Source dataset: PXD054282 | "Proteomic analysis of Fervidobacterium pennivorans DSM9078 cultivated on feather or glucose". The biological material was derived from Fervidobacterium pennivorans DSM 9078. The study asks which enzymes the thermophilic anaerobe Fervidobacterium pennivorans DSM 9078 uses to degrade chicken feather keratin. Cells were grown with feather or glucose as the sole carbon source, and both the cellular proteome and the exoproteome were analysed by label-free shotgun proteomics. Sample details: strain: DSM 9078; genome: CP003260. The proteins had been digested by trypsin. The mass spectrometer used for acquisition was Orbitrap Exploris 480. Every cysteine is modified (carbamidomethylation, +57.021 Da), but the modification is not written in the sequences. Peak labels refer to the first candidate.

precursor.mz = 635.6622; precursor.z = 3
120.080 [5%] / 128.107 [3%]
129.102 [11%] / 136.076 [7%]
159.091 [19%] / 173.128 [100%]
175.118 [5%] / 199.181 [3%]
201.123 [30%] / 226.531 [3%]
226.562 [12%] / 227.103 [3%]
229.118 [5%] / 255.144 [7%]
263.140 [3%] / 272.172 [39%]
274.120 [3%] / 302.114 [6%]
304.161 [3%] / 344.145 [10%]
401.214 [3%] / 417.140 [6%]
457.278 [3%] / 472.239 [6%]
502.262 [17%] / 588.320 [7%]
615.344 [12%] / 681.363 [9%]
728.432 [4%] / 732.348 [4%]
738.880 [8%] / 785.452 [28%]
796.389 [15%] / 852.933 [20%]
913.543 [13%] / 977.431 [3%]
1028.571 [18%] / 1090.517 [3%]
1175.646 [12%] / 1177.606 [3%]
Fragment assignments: {"y1 +R": 175.12, "y2 +P": 272.17, "y3 +E": 401.21, "y4 +T": 502.26, "y5 +I": 615.34, "y6 +L": 728.43, "y7 +G": 785.45, "y8 +K": 913.54, "y8 2+": 457.28, "y9 +D": 1028.57, "y10 +F": 1175.65, "y10 2+": 588.32, "y11 2+ +W": 681.36, "y12 2+ +D": 738.88, "y13 2+ +D": 796.39, "y14 2+ +L": 852.93, "b2 +SL": 201.12, "y2-NH3": 255.14, "a2": 173.13, "int EP": 227.10, "int LD": 229.12, "int DW-CO": 274.12, "int DW": 302.11, "int LDD": 344.15, "int DDW": 417.14, "F immonium": 120.08, "W immonium": 159.09}
Putative peptide: SLLDDWFDKGLITEPR
Confidence: confident
Elemental formula: C87H133N21O27 | Precursor mass error: -1.7 ppm | Bond coverage: 14 of 15 | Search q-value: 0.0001 | Protein match: Ribonuclease HII (rnhB, H9UE67) | Position in protein: 210-225 | Neutral mass: 1903.965 Da | Order not fixed by the main ion series: S1-L2